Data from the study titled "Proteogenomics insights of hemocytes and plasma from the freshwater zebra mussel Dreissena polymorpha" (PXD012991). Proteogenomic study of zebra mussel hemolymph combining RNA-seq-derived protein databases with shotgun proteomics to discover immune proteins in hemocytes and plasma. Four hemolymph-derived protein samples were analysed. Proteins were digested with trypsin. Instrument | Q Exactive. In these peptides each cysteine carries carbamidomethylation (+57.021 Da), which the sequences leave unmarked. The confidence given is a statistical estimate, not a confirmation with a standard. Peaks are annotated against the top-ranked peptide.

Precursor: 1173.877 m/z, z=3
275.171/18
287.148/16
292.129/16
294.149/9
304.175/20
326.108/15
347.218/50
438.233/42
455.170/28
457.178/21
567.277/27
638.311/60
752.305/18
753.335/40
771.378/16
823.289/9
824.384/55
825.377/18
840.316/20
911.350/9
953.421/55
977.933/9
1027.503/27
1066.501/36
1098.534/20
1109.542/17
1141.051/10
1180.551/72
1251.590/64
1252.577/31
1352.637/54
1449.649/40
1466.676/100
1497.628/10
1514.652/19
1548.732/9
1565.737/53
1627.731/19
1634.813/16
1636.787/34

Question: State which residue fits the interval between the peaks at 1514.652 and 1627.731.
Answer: Measured gap 113.079 versus residue mass 113.084: a match to leucine or isoleucine (L/I).

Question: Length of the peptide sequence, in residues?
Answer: 32 amino acid residues.

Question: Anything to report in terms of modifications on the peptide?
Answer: Nope.

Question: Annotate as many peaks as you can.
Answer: 275.171 y2 +QK; 438.233 y3 +Y; 567.277 y4 +E; 638.311 y5 +A; 753.335 y6 +D; 824.384 y7 +A; 953.421 y8 +E; 1066.501 y9 +L; 1180.551 y10 +N; 1251.590 y11 +A; 1352.637 y12 +T; 1466.676 y13 +N; 1565.737 y14 +V; 1636.787 y15 +A; 457.178 b4; 1514.652 b14; 1627.731 b15 +I; 977.933 b18 2+ +QQA; 1449.649 y13-NH3; 1548.732 y14-NH3; 326.108 b3-NH3; 840.316 b8-NH3; 911.350 b9-NH3; 1497.628 b14-NH3; 292.129 int YQ

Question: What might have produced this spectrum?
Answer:
#1 NNNNGEDVALDKDDIQQAVNTANLEADAEYQK [almost certain, 99%]

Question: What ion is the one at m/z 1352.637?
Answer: The signal at m/z 1352.637 is annotated y12: the last 12 residues (TANLEADAEYQK), charge 1+.